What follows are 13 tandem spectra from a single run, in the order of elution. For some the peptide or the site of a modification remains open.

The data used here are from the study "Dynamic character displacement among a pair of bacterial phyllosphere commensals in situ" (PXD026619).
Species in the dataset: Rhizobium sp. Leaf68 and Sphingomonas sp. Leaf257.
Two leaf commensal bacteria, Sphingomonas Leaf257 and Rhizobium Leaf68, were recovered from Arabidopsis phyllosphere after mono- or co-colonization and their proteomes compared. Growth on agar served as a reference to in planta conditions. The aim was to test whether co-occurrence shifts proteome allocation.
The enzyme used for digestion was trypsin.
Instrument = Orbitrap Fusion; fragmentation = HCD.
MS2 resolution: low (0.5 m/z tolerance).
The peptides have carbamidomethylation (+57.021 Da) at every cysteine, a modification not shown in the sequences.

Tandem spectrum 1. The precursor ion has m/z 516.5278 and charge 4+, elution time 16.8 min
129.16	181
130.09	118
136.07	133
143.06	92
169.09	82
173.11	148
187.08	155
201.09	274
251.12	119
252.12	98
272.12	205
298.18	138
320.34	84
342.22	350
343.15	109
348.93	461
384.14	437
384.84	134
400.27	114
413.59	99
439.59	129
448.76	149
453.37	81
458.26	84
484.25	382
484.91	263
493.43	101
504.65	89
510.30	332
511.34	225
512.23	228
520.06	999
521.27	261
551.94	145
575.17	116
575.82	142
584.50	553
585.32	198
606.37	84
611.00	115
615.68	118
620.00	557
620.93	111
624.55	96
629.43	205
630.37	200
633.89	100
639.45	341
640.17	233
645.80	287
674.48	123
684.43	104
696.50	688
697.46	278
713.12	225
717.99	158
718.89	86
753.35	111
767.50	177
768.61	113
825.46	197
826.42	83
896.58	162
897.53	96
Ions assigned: nothing assigned
Best match: unassigned

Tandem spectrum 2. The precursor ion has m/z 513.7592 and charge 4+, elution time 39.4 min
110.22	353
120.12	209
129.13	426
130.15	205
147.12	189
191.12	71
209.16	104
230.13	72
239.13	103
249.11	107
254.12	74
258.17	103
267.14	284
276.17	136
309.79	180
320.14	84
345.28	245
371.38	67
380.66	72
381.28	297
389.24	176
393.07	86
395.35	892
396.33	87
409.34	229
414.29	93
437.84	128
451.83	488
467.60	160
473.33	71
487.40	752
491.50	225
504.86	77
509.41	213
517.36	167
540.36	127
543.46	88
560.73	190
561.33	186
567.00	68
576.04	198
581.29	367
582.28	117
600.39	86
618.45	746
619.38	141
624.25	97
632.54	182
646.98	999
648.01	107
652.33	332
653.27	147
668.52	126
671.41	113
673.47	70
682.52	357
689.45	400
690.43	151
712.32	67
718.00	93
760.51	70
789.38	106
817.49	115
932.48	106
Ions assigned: nothing assigned
Best match: unassigned

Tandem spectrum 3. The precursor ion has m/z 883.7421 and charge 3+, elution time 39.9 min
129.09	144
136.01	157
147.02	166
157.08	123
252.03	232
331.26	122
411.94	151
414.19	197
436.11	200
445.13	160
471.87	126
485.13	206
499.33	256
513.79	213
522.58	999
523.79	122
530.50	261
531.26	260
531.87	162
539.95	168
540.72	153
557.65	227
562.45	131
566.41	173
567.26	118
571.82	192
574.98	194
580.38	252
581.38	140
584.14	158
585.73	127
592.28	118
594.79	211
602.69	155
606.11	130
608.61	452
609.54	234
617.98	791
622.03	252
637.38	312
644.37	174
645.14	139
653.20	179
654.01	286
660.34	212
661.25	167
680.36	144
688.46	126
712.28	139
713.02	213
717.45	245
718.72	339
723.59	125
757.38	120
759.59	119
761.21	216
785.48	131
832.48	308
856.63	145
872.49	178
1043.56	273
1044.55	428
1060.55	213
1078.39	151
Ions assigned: 147.02 is y1+ +K, 331.26 is y3+ +LA, 660.34 is y6+ +NTN, 717.45 is y7+ +G, 832.48 is y8+ +N(deam), 1044.55 is y10+ +PD, 872.49 is y18++, 414.19 is b3+ +YIH, 539.95 is b9++, 617.98 is b11++ +VG, 644.37 is b12-H2O++, 1043.56 is b20-H2O++
Best match: YIHANCM(ox)ATVGAVSNPDN(deam)GNTNLAK (probable, 90%)

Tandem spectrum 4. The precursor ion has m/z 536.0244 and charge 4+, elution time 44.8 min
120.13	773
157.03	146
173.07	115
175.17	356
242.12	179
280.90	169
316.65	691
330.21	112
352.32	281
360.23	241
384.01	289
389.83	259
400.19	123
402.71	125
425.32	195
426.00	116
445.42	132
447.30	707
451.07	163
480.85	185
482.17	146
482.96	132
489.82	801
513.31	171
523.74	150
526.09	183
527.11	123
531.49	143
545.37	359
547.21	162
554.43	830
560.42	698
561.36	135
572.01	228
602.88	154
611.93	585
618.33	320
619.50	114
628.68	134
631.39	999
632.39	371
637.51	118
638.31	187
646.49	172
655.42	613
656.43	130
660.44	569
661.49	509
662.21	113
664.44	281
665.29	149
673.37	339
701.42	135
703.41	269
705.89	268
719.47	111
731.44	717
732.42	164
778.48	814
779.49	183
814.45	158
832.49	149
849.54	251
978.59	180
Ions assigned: 175.17 is y1+ +R, 360.23 is y3+ +GK, 447.30 is y4+ +S, 560.42 is y5+ +L, 280.90 is y5++, 631.39 is y6+ +A, 778.48 is y7+ +F, 389.83 is y7++, 849.54 is y8+ +A, 425.32 is y8++, 526.09 is y10++ +SN, 554.43 is y11++ +G, 611.93 is y12++ +N(deam), 655.42 is y13++ +S, 705.89 is y14++ +T, 513.31 is b4+, 660.44 is b5+ +F, 731.44 is b6+ +A, 832.49 is b7+ +T, 814.45 is b7-H2O+, 673.37 is b13-H2O++, 703.41 is a6+, 120.13 is imm F, 561.36 is y5+ isotope, 632.39 is y6+ isotope, 732.42 is b6+ isotope, 779.49 is y7+ isotope
Best match: INREFATSN(deam)GSNAFALSGKR (possible, 45%) / INREFATSN(deam)GSNAFAISGKR (possible, 45%)
The I/L forms fit the peaks equally well.

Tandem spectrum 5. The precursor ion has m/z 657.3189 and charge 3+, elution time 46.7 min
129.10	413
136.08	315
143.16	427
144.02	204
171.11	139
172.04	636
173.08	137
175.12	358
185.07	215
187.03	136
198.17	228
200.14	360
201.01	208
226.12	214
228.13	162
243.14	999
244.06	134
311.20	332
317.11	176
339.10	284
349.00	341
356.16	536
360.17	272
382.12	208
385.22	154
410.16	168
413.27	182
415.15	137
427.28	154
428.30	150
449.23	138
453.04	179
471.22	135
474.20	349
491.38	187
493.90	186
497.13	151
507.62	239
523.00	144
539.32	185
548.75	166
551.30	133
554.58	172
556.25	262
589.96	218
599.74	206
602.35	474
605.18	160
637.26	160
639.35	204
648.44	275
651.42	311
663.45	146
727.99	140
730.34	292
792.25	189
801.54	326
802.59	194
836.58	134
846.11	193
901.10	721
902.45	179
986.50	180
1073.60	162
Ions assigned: 175.12 is y1+ +R, 360.17 is y3+ +GQ, 474.20 is y4+ +N, 602.35 is y5+ +Q, 730.34 is y6+ +Q, 801.54 is y7+ +A, 986.50 is y9+ +GQ, 493.90 is y9++, 1073.60 is y10+ +S, 172.04 is b1+ +(carb)-Q, 243.14 is b2+ +A, 356.16 is b3+ +L, 427.28 is b4+ +A, 556.25 is b5+ +E, 449.23 is b9++, 226.12 is b2-NH3+, 410.16 is b4-NH3+, 651.42 is precursor-H2O+++, 802.59 is y7+ isotope
Best match: (carb)-QALAEAQAASGQAQQNGQR (probable, 90%)

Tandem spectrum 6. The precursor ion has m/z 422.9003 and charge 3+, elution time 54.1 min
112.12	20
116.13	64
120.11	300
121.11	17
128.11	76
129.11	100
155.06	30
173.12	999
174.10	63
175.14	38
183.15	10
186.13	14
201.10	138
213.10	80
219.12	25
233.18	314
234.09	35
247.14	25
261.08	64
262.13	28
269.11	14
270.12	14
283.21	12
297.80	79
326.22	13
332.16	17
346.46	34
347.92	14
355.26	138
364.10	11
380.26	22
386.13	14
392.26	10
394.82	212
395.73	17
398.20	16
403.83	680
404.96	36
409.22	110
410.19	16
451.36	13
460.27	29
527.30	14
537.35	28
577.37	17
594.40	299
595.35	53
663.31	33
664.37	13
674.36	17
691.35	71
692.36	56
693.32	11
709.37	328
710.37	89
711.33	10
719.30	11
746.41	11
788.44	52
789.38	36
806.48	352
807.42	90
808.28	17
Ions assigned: 409.22 is y3+ +FSR, 537.35 is y4+ +K, 594.40 is y5+ +G, 297.80 is y5++, 709.37 is y6+ +N(deam), 355.26 is y6++, 806.48 is y7+ +P, 403.83 is y7++, 460.27 is y8++ +L, 201.10 is b2+ +TV, 691.35 is y6-H2O+, 788.44 is y7-H2O+, 394.82 is y7-H2O++, 173.12 is a2+, 120.11 is imm F, 410.19 is y3+ isotope, 595.35 is y5+ isotope, 710.37 is y6+ isotope, 807.42 is y7+ isotope
Best match: TVFLPN(deam)GKFSR (confident, 99%)

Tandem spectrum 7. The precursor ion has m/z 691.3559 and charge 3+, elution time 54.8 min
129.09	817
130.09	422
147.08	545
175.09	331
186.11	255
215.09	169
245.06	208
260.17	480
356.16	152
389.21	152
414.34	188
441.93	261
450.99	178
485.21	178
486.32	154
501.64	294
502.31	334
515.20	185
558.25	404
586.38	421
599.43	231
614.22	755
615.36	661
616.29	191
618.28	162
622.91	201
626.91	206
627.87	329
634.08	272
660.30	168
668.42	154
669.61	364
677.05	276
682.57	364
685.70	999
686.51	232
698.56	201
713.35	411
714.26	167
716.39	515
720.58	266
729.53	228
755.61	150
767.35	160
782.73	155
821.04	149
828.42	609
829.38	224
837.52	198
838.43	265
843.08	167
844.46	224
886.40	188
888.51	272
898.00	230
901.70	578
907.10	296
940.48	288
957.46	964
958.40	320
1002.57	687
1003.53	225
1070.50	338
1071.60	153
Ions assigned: 147.08 is y1+ +K, 260.17 is y2+ +L, 389.21 is y3+ +E, 615.36 is y5+ +PE, 716.39 is y6+ +T, 844.46 is y7+ +K, 901.70 is y8+ +G, 1002.57 is y9+ +T, 501.64 is y9++, 558.25 is y10++ +I, 622.91 is y11++ +E, 634.08 is y17+++, 485.21 is b4+, 614.22 is b5+ +E, 713.35 is b6+ +V, 828.42 is b7+ +D, 957.46 is b8+ +E, 1070.50 is b9+ +I, 586.38 is b10++ +T, 729.53 is b13++ +GKT, 907.10 is b16++ +PEE, 129.09 is y1-H2O+, 940.48 is b8-NH3+, 898.00 is b16-H2O++, 685.70 is precursor-H2O+++, 616.29 is y5+ isotope, 714.26 is b6+ isotope, 829.38 is b7+ isotope, 958.40 is b8+ isotope, 1003.53 is y9+ isotope, 1071.60 is b9+ isotope
Best match: (carb)-ERGVEVDEITGKTPEELK (unlikely, 35%)

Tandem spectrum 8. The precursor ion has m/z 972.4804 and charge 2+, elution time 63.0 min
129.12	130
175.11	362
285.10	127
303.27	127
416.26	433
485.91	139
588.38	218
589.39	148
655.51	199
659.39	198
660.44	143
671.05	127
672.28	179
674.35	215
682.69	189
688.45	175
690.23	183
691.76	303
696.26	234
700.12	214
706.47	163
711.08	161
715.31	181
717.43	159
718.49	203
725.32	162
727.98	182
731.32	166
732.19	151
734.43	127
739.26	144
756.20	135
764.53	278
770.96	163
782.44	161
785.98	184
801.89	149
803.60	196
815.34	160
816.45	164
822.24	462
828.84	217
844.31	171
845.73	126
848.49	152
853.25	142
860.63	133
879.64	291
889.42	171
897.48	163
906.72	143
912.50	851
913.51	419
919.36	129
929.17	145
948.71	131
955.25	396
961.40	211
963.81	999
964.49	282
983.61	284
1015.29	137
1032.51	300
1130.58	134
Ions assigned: 175.11 is y1+ +R, 303.27 is y2+ +K, 416.26 is y3+ +L, 588.38 is y5+ +GD, 659.39 is y6+ +A, 815.34 is y8+ +GV, 912.50 is y9+ +P, 983.61 is y10+ +A, 1130.58 is y11+ +F, 691.76 is y13++ +HN, 822.24 is y15++ +NF, 879.64 is y16++ +N(deam), 961.40 is b7+, 1032.51 is b8+ +A, 285.10 is b2-NH3+, 672.28 is a5+, 963.81 is precursor-H2O++, 913.51 is y9+ isotope
Best match: WN(deam)NFHNFAPGVAGDLKR (possible, 45%) / WNN(deam)FHNFAPGVAGDLKR (possible, 40%) / WNNFHN(deam)FAPGVAGDLKR (unlikely, 10%)
Too few site-determining ions to place the modification firmly.

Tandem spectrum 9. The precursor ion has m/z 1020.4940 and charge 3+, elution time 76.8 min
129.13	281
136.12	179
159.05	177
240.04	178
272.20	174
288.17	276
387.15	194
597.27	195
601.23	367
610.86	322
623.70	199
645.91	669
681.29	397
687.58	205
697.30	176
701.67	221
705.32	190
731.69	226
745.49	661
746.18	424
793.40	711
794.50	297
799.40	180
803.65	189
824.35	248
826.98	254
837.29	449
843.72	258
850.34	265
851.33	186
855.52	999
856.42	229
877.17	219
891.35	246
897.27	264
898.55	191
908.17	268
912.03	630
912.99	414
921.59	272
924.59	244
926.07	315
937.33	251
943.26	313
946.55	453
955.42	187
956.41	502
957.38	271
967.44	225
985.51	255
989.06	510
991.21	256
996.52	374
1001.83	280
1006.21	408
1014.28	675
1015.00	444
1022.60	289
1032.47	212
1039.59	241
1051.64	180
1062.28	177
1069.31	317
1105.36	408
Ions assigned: 793.40 is y7+, 921.59 is y8+ +K, 989.06 is y18++, 1039.59 is y19++ +T, 1105.36 is y20++ +M, 837.29 is y22+++ +HY, 924.59 is y24+++ +VY, 159.05 is b2+ +SA, 288.17 is b3+ +E, 387.15 is b4+ +V, 850.34 is b7+ +YHY, 645.91 is b11++, 681.29 is b12++ +A, 745.49 is b13++ +Q, 826.98 is b14++ +Y, 855.52 is b15++ +G, 912.03 is b16++ +L, 955.42 is b17++ +S, 1069.31 is b19++ +VE, 129.13 is y1-H2O+, 1032.47 is y9-H2O+, 946.55 is b17-H2O++, 1014.28 is precursor-H2O+++, 136.12 is imm Y, 794.50 is y7+ isotope, 851.33 is b7+ isotope
Best match: SAEVYHYMTHAAQYGLSVEKPSFSLDK picked at isotope +1 (confident, 99%)

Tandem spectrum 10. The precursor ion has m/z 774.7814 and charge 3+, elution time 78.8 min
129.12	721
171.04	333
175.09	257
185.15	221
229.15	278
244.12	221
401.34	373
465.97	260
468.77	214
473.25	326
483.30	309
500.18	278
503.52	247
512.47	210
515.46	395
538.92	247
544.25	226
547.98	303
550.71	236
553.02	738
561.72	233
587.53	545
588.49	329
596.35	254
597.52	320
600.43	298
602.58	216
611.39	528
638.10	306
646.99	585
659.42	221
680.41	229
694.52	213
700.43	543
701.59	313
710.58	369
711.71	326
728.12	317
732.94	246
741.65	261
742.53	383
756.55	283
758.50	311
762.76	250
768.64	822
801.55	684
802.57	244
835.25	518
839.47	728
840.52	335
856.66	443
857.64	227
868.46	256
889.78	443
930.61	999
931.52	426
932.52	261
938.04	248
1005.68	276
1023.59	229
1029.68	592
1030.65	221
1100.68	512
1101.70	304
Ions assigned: 175.09 is y1+ +R, 473.25 is y4+ +GIK, 587.53 is y5+ +N, 700.43 is y6+ +I, 801.55 is y7+ +T, 930.61 is y8+ +E, 465.97 is y8++, 1029.68 is y9+ +V, 515.46 is y9++, 1100.68 is y10+ +A, 600.43 is y11++ +V, 483.30 is b5+, 596.35 is b6+ +L, 710.58 is b7+ +N, 839.47 is b8+ +E, 468.77 is b9++ +P, 1023.59 is b10+ +S, 512.47 is b10++, 561.72 is b11++ +V, 611.39 is b12++ +V, 868.46 is b17++, 732.94 is y14-H2O++, 1005.68 is b10-H2O+, 602.58 is b12-H2O++, 646.99 is b13++ or y18+++, 768.64 is precursor-H2O+++, 701.59 is y6+ isotope, 802.57 is y7+ isotope, 840.52 is b8+ isotope, 931.52 is y8+ isotope, 1030.65 is y9+ isotope, 1101.70 is y10+ isotope
Best match: GRGIVLNEPSVVAVETINGIKR picked at isotope +1 (confident, 99%)

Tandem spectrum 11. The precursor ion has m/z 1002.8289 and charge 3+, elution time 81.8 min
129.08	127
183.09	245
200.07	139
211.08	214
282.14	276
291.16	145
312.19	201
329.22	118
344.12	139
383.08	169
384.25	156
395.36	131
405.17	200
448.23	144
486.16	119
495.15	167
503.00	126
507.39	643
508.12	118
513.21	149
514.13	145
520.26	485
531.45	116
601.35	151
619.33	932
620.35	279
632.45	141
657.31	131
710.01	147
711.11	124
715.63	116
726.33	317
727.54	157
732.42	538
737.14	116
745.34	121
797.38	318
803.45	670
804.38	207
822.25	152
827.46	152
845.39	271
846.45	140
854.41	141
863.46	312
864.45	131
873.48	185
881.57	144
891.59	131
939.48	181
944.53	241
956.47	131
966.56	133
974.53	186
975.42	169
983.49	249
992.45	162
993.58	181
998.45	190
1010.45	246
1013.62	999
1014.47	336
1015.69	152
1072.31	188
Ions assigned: 291.16 is y3+ +SGK, 405.17 is y4+ +N, 520.26 is y5+ +D, 619.33 is y6+ +V, 732.42 is y7+ +I, 803.45 is y8+ +A, 1013.62 is y10+ +PI, 507.39 is y10++, 998.45 is y21++, 1072.31 is y22++ +F, 448.23 is b5+, 863.46 is b9+, 1010.45 is b10+ +F, 129.08 is y1-H2O+, 601.35 is y6-H2O+, 329.22 is b4-H2O+, 845.39 is b9-H2O+, 992.45 is b10-H2O+, 620.35 is y6+ isotope, 864.45 is b9+ isotope, 1014.47 is y10+ isotope
Best match: STSATTTNVFPVDASGAQAGEPIAIVDNSGK picked at isotope +1 (probable, 90%)

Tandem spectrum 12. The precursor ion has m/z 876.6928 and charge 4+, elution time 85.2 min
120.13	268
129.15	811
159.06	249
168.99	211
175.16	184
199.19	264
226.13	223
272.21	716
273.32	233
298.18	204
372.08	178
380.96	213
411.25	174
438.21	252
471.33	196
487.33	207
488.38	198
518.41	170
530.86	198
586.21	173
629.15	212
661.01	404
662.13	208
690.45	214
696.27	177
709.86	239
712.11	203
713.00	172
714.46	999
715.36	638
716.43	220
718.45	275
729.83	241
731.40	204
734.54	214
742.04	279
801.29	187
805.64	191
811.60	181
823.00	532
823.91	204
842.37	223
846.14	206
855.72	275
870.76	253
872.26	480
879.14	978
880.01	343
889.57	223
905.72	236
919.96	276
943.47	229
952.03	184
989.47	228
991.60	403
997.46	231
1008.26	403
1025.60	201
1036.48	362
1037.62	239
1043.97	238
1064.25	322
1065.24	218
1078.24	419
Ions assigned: 175.16 is y1+ +R, 272.21 is y2+ +P, 714.46 is y6+, 842.37 is y7+ +K, 989.47 is y8+ +F, 530.86 is y9++ +A, 661.01 is y17+++, 823.00 is y22+++, 905.72 is y24+++ +TF, 372.08 is b4+, 731.40 is b7+ +PVY, 889.57 is b9+ +GT, 1036.48 is b10+ +F, 1064.25 is b21++, 471.33 is y4-NH3+, 696.27 is y6-H2O+, 120.13 is imm F, 1037.62 is b10+ isotope
Best match: ASGRPVYGTFPTGDDPKPAVIWEAFKPESEPR picked at isotope +2 (confident, 99%)

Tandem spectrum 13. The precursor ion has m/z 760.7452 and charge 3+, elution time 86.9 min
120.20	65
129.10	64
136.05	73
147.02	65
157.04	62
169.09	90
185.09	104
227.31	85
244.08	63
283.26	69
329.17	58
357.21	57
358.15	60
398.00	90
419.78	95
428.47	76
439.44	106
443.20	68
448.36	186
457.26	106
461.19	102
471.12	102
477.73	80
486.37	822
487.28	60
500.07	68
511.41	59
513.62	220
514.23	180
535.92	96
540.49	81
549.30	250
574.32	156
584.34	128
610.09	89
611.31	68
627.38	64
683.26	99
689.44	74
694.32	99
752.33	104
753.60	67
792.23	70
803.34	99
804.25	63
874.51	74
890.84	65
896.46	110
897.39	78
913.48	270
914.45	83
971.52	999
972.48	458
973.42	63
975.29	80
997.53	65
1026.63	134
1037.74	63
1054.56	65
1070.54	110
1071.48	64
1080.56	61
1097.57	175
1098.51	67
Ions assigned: 147.02 is y1+ +K, 461.19 is y5+, 574.32 is y6+ +L, 689.44 is y7+ +D, 803.34 is y8+ +N, 874.51 is y9+ +A, 971.52 is y10+ +P, 486.37 is y10++, 1070.54 is y11+ +V, 535.92 is y11++, 358.15 is b3+ +(carb)-GKE, 471.12 is b4+ +I, 584.34 is b5+ +L, 913.48 is b9+, 457.26 is b9++, 1097.57 is b11+ +LA, 549.30 is b11++, 129.10 is y1-H2O+, 752.33 is b7-NH3+, 1080.56 is b11-NH3+, 540.49 is b11-H2O++, 896.46 is b9-NH3+ or y19-H2O++, 1026.63 is b10+ or y21++, 804.25 is y8+ isotope, 914.45 is b9+ isotope, 972.48 is y10+ isotope, 1071.48 is y11+ isotope, 1098.51 is b11+ isotope
Best match: (carb)-GKEILANSGLAIVPANDLGDAAK (likely, 75%)